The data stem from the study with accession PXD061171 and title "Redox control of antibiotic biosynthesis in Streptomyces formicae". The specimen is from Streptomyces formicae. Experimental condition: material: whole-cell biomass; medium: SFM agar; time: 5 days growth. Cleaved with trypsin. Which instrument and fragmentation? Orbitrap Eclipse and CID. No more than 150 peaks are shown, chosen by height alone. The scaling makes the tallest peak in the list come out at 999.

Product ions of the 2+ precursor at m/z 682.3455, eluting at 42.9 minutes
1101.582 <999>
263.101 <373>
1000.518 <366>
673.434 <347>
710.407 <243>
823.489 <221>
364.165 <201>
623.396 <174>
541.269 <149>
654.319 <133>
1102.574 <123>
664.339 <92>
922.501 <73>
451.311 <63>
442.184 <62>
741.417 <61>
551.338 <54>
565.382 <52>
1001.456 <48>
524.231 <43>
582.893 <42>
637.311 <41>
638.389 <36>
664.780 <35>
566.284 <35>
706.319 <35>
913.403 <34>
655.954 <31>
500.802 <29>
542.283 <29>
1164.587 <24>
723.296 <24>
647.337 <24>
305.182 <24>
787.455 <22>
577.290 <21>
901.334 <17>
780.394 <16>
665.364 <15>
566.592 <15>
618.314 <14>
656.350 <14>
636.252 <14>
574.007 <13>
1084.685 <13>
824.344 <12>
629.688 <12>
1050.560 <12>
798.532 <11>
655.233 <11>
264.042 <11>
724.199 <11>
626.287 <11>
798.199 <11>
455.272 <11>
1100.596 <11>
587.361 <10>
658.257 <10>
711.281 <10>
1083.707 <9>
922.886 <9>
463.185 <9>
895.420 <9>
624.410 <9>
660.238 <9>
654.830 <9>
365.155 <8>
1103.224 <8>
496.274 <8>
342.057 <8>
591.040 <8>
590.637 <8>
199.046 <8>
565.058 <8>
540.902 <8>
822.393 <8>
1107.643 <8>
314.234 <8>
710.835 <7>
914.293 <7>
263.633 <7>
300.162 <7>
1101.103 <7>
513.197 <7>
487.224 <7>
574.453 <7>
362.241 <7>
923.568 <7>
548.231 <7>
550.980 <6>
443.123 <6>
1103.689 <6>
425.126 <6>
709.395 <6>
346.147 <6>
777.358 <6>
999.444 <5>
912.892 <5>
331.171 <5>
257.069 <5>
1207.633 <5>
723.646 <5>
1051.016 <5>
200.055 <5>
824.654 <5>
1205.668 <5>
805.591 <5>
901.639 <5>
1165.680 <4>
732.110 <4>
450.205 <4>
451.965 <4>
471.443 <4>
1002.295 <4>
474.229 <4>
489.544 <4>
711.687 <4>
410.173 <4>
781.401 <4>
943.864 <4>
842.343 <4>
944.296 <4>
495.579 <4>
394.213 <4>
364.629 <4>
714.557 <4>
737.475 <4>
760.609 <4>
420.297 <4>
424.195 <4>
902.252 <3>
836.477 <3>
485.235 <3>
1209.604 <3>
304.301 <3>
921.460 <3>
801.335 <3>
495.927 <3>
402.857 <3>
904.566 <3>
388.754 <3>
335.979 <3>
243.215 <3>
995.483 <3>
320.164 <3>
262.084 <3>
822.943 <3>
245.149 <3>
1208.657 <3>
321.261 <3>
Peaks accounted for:
263.101: y2
364.165: y3
577.290: y5
706.319: y6
777.358: y7
362.241: b1
587.361: b3
787.455: b5
1000.518: b7
1101.582: b8
300.162: y3-CH4SO
346.147: y3-H2O
1102.574: b8 isotope
Matches:
- (+304.21)-GPQAENVTPM(+15.99) (0.99)
Mods: a TMTpro tag on the N-terminus and oxidation on M10; Chemical formula: C51[13C]7H95N13[15N]2O20S; Calculated mass: 1362.6774 Da; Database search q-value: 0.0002; Protein match: Cold shock protein CspD (KY5_4638c, A0A291QDS1); Residues: 58-67; Species: Streptomyces formicae